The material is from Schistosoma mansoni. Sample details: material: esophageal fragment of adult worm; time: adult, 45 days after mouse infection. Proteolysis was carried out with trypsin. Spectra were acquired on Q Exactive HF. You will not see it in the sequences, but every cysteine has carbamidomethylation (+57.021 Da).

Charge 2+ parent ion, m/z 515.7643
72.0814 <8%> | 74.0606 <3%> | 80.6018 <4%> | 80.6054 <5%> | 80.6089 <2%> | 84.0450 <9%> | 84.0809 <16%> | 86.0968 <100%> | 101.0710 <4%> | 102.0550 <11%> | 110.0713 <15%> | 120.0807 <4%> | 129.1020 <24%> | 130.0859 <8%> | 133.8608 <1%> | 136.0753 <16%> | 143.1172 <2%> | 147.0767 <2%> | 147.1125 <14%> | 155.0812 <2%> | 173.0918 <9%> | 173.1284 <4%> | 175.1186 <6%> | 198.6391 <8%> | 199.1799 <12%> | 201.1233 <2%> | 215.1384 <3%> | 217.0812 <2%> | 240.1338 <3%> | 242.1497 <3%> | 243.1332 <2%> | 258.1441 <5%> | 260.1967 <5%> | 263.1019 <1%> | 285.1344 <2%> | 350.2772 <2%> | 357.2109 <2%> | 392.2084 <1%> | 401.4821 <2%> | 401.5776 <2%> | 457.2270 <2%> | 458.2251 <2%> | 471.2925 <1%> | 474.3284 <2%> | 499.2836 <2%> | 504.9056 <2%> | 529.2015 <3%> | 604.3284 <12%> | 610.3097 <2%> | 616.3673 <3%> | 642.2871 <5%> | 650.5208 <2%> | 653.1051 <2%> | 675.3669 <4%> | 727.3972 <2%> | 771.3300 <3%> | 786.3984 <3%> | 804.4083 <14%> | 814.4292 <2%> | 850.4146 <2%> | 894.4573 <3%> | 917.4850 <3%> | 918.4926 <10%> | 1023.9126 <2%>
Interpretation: HFDELEIK
Confidence: very high, 98%
Chemical formula: C47H71N11O15
Calculated monoisotopic mass: 1029.5131 Da
Mass error: +0.9 ppm
Share of listed intensity explained: 53%
Cleavages seen: 5 of 7
From protein: Ribosome biogenesis regulatory protein (A0A5K4F957)
Species: Schistosoma mansoni
What each peak is:
m/z 147.1125: y1
m/z 260.1967: y2
m/z 285.1344: b2
m/z 529.2015: b4
m/z 642.2871: b5
m/z 771.3300: b6
m/z 129.1020: y1-H2O
m/z 130.0859: y1-NH3
m/z 84.0450: Imm-E-H2O
m/z 84.0809: Imm-K-NH3
m/z 86.0968: Imm-L/I
m/z 102.0550: Imm-E
m/z 110.0713: Imm-H
m/z 120.0807: Imm-F